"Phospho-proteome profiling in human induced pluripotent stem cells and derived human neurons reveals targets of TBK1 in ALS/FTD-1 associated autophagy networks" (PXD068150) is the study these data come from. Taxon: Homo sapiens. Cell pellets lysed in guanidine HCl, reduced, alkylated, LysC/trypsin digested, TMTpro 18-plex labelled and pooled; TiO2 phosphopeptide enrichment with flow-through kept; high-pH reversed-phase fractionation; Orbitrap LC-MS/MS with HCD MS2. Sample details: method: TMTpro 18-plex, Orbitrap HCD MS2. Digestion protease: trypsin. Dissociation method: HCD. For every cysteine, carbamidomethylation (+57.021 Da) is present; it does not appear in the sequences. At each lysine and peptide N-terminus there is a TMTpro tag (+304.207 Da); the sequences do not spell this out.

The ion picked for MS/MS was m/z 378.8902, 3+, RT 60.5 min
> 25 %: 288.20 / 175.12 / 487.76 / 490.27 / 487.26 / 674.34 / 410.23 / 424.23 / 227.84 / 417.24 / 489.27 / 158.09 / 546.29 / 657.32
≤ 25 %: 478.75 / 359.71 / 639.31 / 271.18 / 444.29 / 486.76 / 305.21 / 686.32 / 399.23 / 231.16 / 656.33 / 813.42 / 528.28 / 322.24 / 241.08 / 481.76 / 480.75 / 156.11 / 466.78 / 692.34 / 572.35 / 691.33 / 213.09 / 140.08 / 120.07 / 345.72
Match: REGAEIR - 95%
Formula: C41[13C]7H84N14[15N]2O15 | Theoretical neutral mass: 1133.6478 Da | Mass error: +0.9 ppm | Matched intensity: 50% | Bonds covered: 4 of 6 | Precursor neutral mass: 1133.649 Da | Stretches of unproven order: E2-A4
Matched peaks:
* 175.12 = y1
* 288.20 = y2
* 417.24 = y3
* 674.34 = y6
* 231.16 = b1++
* 359.71 = b4++
* 424.23 = b5++
* 158.09 = y1-NH3
* 271.18 = y2-NH3
* 399.23 = y3-H2O
* 528.28 = y5-NH3
* 656.33 = y6-H2O
* 657.32 = y6-NH3
* 572.35 = b2-H2O
* 305.21 = intact tag